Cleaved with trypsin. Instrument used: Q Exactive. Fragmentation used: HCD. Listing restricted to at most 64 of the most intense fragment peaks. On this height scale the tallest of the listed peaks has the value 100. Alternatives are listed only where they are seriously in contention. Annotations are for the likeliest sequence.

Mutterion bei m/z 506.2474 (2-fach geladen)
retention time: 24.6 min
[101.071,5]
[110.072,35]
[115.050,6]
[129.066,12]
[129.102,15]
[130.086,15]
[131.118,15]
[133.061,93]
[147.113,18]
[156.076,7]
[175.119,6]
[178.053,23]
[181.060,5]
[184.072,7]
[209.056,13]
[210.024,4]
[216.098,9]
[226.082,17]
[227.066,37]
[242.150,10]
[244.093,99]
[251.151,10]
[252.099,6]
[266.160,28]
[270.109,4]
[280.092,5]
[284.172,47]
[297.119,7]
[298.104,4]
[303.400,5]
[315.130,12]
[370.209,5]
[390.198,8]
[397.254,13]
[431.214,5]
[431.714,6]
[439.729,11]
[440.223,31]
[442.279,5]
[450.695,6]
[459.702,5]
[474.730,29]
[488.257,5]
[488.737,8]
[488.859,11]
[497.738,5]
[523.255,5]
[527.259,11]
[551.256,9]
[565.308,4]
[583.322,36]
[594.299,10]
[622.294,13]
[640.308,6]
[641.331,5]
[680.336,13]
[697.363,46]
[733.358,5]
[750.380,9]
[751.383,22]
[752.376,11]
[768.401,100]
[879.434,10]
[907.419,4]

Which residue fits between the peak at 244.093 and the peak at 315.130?
The peaks are 71.037 apart, matching alanine (A) with residue mass 71.037.

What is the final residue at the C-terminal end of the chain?
That is lysine (K).

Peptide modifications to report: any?
No modification to report.

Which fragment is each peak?
768.40 is y7+ | 244.09 is b2+ | 284.17 is y2+ | 697.36 is y6+ | 227.07 is b2-NH3+ | 583.32 is y5+ | 110.07 is imm(H) | 440.22 is y8-NH3++ | 266.16 is y2-H2O+ | 147.11 is y1+ | 226.08 is b2-H2O+ | 129.10 is y1-H2O+ | 130.09 is y1-NH3+ | 397.25 is y3+ | 680.34 is y6-NH3+ | 315.13 is b3+ | 439.73 is y8-H2O++ | 879.43 is y8-NH3+ | 251.15 is internal-LH | 216.10 is a2+ | 297.12 is b3-H2O+ | 101.07 is imm(Q) | 497.74 is prec-NH3++ | 565.31 is y5-H2O+ | 298.10 is b3-NH3+

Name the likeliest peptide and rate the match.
{"DQANGELHK": "secure"}

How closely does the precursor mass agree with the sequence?
m/z calculated: 506.2463. Resulting error: +2.1 ppm.

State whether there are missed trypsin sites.
Count: 0.